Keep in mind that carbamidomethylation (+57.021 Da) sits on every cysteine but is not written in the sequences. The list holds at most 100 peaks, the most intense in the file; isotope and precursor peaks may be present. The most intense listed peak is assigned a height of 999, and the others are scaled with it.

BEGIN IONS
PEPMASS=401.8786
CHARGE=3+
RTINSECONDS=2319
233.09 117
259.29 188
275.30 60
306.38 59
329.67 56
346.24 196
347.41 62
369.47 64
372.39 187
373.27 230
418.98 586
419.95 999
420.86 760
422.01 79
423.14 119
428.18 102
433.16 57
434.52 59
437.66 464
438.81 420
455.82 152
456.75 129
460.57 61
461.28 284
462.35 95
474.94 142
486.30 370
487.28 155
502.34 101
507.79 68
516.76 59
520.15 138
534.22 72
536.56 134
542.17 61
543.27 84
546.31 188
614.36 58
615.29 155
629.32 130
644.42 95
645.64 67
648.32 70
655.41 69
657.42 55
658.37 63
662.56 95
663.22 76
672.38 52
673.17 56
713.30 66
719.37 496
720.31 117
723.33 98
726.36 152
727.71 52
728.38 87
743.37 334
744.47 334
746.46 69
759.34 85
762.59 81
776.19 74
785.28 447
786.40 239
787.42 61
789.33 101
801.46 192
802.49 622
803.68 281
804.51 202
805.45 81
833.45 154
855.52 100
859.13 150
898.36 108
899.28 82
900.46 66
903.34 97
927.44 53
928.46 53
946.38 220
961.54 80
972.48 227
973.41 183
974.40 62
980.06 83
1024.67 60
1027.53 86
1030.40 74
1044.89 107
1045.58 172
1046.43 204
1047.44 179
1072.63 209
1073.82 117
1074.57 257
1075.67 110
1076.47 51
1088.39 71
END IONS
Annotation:
- c2+, 233.09
- z2+, 259.29
- c3+, 346.24
- z3+, 372.39
- c4+, 461.28
- z4+, 486.30
- z5+, 615.29
- c6+, 719.37
- z6+, 744.47
- c7+, 833.45
- c8+, 946.38
- z8+, 972.48
- c9+, 1074.57
Candidate: SQLDEENLKK
Match probability: 0.99
Error: -0.3 ppm; Intensity explained: 20%; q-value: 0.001; Protein: Serine/threonine-protein kinase SIK3 (Sik3, Q6P4S6); Precursor neutral mass: 1202.614 Da; Stretches of unproven order: S1-Q2

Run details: Source species: Mus musculus. Sample details: material: brain HA immunoprecipitate, HA-MOP gel band; genotype: HA-MOP knock-in (HA-tagged Oprm1); treatment: morphine; dose: 30 mg/kg i.p; time: 30 min; extract: anti-HA immunoprecipitation, in-gel tryptic digest. enzyme=trypsin. Mass spectrometer LTQ Orbitrap Velos, fragmentation ETD. Fragment masses are of low resolution, good to about 0.5 m/z.